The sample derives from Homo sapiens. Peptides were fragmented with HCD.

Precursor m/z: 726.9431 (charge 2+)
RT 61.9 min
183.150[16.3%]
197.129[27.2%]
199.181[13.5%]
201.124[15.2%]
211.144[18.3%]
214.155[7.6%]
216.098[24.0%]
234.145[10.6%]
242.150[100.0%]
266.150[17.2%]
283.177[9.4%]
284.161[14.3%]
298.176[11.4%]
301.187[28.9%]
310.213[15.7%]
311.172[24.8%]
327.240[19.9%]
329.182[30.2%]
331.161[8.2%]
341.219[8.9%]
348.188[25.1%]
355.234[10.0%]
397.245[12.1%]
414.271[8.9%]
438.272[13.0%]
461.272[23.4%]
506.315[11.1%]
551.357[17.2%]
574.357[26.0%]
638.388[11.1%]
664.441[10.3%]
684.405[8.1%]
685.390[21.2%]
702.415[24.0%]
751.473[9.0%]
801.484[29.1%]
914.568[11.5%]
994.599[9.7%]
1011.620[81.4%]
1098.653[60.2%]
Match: AGLISPLVQLLNSK
Match confidence: near certain
Chemical formula: C66H117N17O19; Calculated monoisotopic mass: 1451.8712 Da; Precursor mass error: +0.3 ppm; Bonds covered: 10 of 13; Source protein: Rap1 GTPase-GDP dissociation stimulator 1 (RAP1GDS1, P52306); Residues: 88-101; Residues whose order the peaks leave open: A1-L3, S13-K14
Fragment assignments:
internal PL-CO	183.150
internal IS	201.124
internal PL	211.144
a(3)+	214.155
y(2)+	234.145
b(3)+	242.150
internal ISP	298.176
internal PLV	310.213
a(4)+	327.240
y(3)-NH3+	331.161
internal LVQ	341.219
y(3)+	348.188
b(4)+	355.234
internal SPLV	397.245
internal PLVQ	438.272
y(4)+	461.272
y(9)++	506.315
internal PLVQL	551.357
y(5)+	574.357
internal PLVQLL	664.441
y(6)-H2O+	684.405
y(6)-NH3+	685.390
y(6)+	702.415
b(8)+	751.473
y(7)+	801.484
y(8)+	914.568
y(9)-NH3+	994.599
y(9)+	1011.620
y(10)+	1098.653